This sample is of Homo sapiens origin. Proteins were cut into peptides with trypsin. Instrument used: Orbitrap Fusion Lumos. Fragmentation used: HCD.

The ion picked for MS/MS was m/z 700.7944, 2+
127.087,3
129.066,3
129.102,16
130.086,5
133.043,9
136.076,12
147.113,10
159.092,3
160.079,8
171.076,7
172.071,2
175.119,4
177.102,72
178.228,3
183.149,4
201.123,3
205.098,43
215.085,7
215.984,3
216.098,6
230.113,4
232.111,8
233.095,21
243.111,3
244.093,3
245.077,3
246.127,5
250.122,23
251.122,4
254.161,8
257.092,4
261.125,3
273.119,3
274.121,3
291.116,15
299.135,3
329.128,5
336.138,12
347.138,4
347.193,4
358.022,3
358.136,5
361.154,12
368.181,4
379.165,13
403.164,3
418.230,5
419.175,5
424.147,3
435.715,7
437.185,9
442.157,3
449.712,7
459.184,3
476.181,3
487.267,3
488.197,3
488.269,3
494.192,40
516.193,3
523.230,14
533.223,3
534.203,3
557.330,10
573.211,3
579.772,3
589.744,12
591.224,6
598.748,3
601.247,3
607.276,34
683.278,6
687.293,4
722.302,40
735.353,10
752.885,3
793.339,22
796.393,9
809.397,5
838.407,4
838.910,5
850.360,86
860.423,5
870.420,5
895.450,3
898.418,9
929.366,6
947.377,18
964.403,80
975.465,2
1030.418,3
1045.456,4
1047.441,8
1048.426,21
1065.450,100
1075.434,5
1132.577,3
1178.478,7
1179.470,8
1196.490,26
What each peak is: 129.066: internal GA, 129.102: y1-18, 130.086: y1-17, 147.113: y1, 172.071: internal NG, 177.102: a2, 205.098: b2, 216.098: internal TN, 232.111: y2-18, 233.095: y2-17, 243.111: internal NGA, 244.093: internal GAD, 245.077: internal DE, 250.122: y2, 273.119: internal TNG, 329.128: internal MTN-18, 336.138: b3, 347.138: internal MTN, 358.136: internal NGAD, 361.154: y3-18, 379.165: y3, 419.175: b4-18, 437.185: b4, 476.181: y4-18, 494.192: y4, 533.223: y10^2, 534.203: b5-17, 589.744: y11-18^2, 591.224: b6-17, 598.748: y11^2, 607.276: y5, 722.302: y6, 793.339: y7, 850.360: y8, 947.377: y9-17, 964.403: y9, 1047.441: y10-18, 1048.426: y10-17, 1065.450: y10, 1178.478: y11-18, 1179.470: y11-17, 1196.490: y11
Peptide: GFMTNGADIDECK
Confidence: very high
Other possibilities: nothing close
Mass error: -0.4 ppm
Share of listed intensity explained: 74%
Bond coverage: 11 of 12
Protein's organism: Homo sapiens
Neutral mass: 1399.574 Da